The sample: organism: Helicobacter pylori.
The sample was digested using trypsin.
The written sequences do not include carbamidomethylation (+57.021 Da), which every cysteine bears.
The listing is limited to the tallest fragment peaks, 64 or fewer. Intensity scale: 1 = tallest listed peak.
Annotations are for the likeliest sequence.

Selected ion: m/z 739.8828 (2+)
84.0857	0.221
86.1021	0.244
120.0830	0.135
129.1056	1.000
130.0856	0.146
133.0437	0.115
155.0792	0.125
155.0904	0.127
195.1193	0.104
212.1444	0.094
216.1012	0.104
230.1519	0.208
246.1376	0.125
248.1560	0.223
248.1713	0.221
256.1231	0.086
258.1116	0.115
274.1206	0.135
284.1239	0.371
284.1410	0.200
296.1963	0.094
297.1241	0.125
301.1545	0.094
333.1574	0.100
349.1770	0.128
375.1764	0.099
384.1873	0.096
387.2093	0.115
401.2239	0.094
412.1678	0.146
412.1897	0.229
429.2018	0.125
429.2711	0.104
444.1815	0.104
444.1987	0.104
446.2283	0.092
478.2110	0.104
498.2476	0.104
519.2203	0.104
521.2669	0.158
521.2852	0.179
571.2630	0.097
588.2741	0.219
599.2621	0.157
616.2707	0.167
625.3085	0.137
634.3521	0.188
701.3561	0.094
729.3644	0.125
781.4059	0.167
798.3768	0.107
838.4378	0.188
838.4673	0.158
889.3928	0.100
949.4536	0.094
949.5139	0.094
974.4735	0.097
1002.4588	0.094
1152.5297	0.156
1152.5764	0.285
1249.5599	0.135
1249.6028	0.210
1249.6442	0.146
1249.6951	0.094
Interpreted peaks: 120.0830 is F immonium | 130.0856 is y1-NH3 | 230.1519 is b2 | 248.1560 is y2 | 521.2669 is y4 | 625.3085 is y11 2+ | 634.3521 is y5 | 781.4059 is y6 | 838.4378 is y7 | 949.4536 is y8-NH3 | 1152.5764 is y10 | 1249.6442 is y11
Rank 1: TKPGEQGFLCITK
Confidence in the match: 99%
Chemical formula: C65H107N17O20S
Theoretical neutral mass: 1477.7599 Da
Explained intensity: 21%
Cleavages seen: 7 of 12
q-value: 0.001
Residues whose order the peaks leave open: T1-K2, G4-Q6, C10-I11, T12-K13